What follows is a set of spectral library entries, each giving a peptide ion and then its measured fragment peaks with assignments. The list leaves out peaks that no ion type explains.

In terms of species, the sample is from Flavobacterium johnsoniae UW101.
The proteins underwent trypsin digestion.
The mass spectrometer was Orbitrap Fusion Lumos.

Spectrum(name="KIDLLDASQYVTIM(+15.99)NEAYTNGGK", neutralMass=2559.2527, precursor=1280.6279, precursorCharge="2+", ions=[(229.118,29,"internal-ID"),(261.155,48,"y3"),(339.203,24,"b3-H2O"),(342.202,55,"internal-IDL"),(357.213,56,"b3"),(358.172,37,"y4-NH3"),(375.198,70,"y4"),(442.302,38,"a4"),(459.218,26,"y5-NH3"),(470.293,27,"b4"),(476.245,100,"y5"),(555.382,40,"a5"),(583.380,50,"b5"),(621.304,23,"y6-H2O"),(639.308,99,"y6"),(698.408,95,"b6"),(710.344,67,"y7"),(769.441,44,"b7"),(839.386,41,"y8"),(856.476,27,"b8"),(953.430,44,"y9"),(1036.467,92,"y10-CH4SO"),(1100.473,55,"y10"),(1147.604,42,"b10"),(1149.553,53,"y11-CH4SO"),(1213.552,30,"y11"),(1246.665,39,"b11"),(1250.596,71,"y12-CH4SO"),(1314.593,57,"y12"),(1330.698,35,"b12-NH3"),(1347.712,33,"b12"),(1349.664,31,"y13-CH4SO"),(1442.791,27,"b13-H2O"),(1460.792,25,"b13")])
How sure: high, 99%

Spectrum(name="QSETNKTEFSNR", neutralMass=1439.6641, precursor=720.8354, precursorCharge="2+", ions=[(175.119,15,"y1"),(327.129,15,"b3-H2O"),(376.192,12,"y3"),(523.261,29,"y4"),(652.303,26,"y5"),(656.807,17,"y11²⁺"),(711.832,100,"prec-H2O²⁺"),(753.352,78,"y6"),(881.444,32,"y7"),(995.486,32,"y8"),(1096.532,30,"y9"),(1225.581,14,"y10")])
How sure: high, 99%

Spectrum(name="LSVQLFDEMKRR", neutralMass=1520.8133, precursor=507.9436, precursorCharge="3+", ions=[(159.112,10,"internal-SV-CO"),(173.128,21,"a2"),(175.118,23,"y1"),(183.112,3,"b2-H2O"),(187.107,6,"internal-SV"),(201.122,19,"b2"),(214.154,6,"internal-QL-CO"),(228.133,10,"internal-VQ"),(242.149,4,"internal-QL"),(282.180,8,"b3-H2O"),(315.165,8,"internal-SVQ"),(341.217,3,"internal-VQL"),(360.201,23,"y5²⁺"),(417.716,5,"y6²⁺"),(482.737,5,"y7-NH3²⁺"),(491.249,17,"y7²⁺"),(539.279,4,"y8-NH3²⁺"),(539.780,4,"y8-NH3²⁺ isotope"),(547.791,49,"y8²⁺"),(590.353,3,"y4"),(602.816,10,"y9-H2O²⁺"),(603.308,34,"y9-NH3²⁺"),(611.820,44,"y9²⁺"),(661.354,69,"y10²⁺"),(695.864,7,"y11-H2O²⁺"),(696.360,18,"y11-NH3²⁺"),(704.869,100,"y11²⁺"),(719.394,12,"y5"),(817.396,5,"y6-NH3"),(964.463,10,"y7-NH3")])
How sure: high, 99%

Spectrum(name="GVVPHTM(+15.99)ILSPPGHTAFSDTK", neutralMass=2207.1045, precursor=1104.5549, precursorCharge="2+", ions=[(157.096,6,"b2"),(207.123,10,"internal-PH-CO"),(235.118,61,"internal-PH"),(239.113,3,"internal-HT"),(248.159,14,"y2"),(249.089,4,"internal-TM(+15.99)"),(256.164,6,"b3"),(298.174,4,"internal-LSP"),(336.165,12,"internal-PHT"),(353.217,5,"b4"),(363.185,3,"y3"),(389.192,5,"internal-PPGH"),(450.217,12,"y4"),(462.281,4,"a5"),(483.200,13,"internal-PHTM(+15.99)"),(490.275,9,"b5"),(573.313,4,"b6-H2O"),(591.324,5,"b6"),(596.285,14,"internal-PHTM(+15.99)I"),(597.287,18,"y5"),(668.322,15,"y6"),(674.358,6,"b7-CH4SO"),(709.367,10,"internal-PHTM(+15.99)IL"),(738.358,6,"b7"),(769.370,19,"y7"),(851.439,6,"b8"),(900.529,7,"b9-CH4SO"),(906.426,6,"y8"),(944.978,11,"y18-CH4SO²⁺"),(945.475,14,"y18-CH4SO²⁺ isotope"),(963.447,14,"y9"),(964.531,5,"b9"),(967.972,10,"y18-H2O²⁺"),(976.976,18,"y18²⁺"),(987.555,9,"b10-CH4SO"),(1033.546,6,"b10-H2O"),(1042.493,5,"y10-H2O"),(1051.556,11,"b10"),(1060.501,25,"y10"),(1139.542,18,"y11-H2O"),(1157.552,100,"y11"),(1226.579,6,"y12-H2O"),(1244.585,40,"y12"),(1339.647,4,"y13-H2O"),(1357.668,14,"y13"),(1358.673,15,"y13 isotope"),(1452.734,5,"y14-H2O"),(1470.754,9,"y14"),(1553.783,8,"y15-CH4SO"),(1654.836,9,"y16-CH4SO"),(1718.823,5,"y16"),(1791.900,4,"y17-CH4SO")])
How sure: high, 99%

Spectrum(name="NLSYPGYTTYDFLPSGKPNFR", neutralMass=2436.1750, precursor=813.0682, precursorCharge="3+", ions=[(200.139,38,"a2"),(228.134,27,"b2"),(297.156,35,"b3-H2O"),(315.168,8,"b3"),(318.145,7,"internal-YPG"),(451.746,7,"y8²⁺"),(533.284,16,"y4"),(718.398,5,"y6"),(805.432,6,"y7"),(885.466,6,"y8-NH3"),(902.485,100,"y8"),(980.486,21,"y17²⁺"),(1015.570,16,"y9"),(1162.636,22,"y10"),(1277.663,18,"y11"),(1440.729,15,"y12")])
How sure: high, 99%

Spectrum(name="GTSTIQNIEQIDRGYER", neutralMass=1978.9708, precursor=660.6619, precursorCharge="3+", ions=[(159.076,12,"b2"),(161.091,3,"internal-TS-CO"),(171.075,5,"internal-TS-H2O"),(175.118,14,"y1"),(189.086,5,"internal-TS"),(200.139,3,"internal-NI-CO"),(228.097,10,"b3-H2O"),(228.133,2,"internal-NI"),(242.149,4,"internal-IQ"),(243.108,3,"internal-QN"),(329.145,15,"b4-H2O"),(340.676,8,"y5²⁺"),(347.154,2,"b4"),(356.192,3,"internal-IQN"),(442.228,5,"b5-H2O"),(454.732,3,"y7²⁺"),(485.234,3,"internal-QNIE"),(518.761,12,"y8²⁺"),(524.245,8,"y4"),(583.282,21,"y9²⁺"),(639.823,14,"y10²⁺"),(663.320,3,"y5-NH3"),(680.344,17,"y5"),(688.332,7,"y11-NH3²⁺"),(696.845,52,"y11²⁺"),(751.869,19,"y12-H2O²⁺"),(752.363,56,"y12-NH3²⁺"),(760.874,100,"y12²⁺"),(778.345,5,"y6-NH3"),(808.905,2,"y13-NH3²⁺"),(809.406,3,"y13-NH3²⁺ isotope"),(817.416,56,"y13²⁺"),(858.936,2,"y14-H2O²⁺"),(859.429,4,"y14-NH3²⁺"),(867.938,31,"y14²⁺"),(891.431,4,"y7-NH3"),(902.451,5,"y15-H2O²⁺"),(902.945,7,"y15-NH3²⁺"),(911.454,55,"y15²⁺"),(1019.480,4,"y8-NH3"),(1148.527,8,"y9-NH3"),(1261.620,2,"y10-NH3"),(1375.653,4,"y11-NH3")])
How sure: high, 99%